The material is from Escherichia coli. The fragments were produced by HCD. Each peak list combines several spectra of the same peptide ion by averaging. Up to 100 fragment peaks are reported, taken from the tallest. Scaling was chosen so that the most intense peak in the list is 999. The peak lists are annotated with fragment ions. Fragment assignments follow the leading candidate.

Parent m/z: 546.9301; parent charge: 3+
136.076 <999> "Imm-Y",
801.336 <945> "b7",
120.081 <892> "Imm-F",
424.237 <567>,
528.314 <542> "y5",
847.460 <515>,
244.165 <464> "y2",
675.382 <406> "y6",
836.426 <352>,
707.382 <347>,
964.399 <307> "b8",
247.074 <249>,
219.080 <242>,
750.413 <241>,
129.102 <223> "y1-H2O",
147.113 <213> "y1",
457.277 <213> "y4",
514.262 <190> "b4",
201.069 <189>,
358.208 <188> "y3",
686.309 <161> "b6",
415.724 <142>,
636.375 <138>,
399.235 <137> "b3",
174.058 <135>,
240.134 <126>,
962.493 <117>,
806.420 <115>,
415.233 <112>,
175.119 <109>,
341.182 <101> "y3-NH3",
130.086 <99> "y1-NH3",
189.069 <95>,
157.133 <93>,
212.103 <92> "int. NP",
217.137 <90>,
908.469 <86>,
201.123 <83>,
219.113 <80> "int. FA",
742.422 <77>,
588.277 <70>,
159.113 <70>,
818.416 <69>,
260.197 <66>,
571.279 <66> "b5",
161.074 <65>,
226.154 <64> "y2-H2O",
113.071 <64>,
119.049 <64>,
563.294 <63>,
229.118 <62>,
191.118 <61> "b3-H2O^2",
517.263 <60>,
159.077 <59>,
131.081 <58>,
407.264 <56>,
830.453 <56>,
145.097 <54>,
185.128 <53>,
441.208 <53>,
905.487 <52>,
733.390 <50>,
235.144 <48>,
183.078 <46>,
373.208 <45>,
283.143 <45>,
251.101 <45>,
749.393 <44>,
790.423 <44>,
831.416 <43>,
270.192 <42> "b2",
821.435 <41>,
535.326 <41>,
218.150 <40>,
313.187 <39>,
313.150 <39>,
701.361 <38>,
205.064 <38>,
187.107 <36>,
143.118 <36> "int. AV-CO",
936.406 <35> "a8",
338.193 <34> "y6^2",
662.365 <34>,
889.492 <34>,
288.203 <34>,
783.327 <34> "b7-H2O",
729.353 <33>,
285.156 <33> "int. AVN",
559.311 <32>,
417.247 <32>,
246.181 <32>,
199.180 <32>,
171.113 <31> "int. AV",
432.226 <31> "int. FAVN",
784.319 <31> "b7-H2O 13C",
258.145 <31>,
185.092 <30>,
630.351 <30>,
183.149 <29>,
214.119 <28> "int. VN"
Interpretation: RLEN(+0.98)GDDYFAVNPK
Probability correct: 99%
Elemental formula: C72H107N19O25
Calculated monoisotopic mass: 1637.7686 Da
Matched intensity: 51%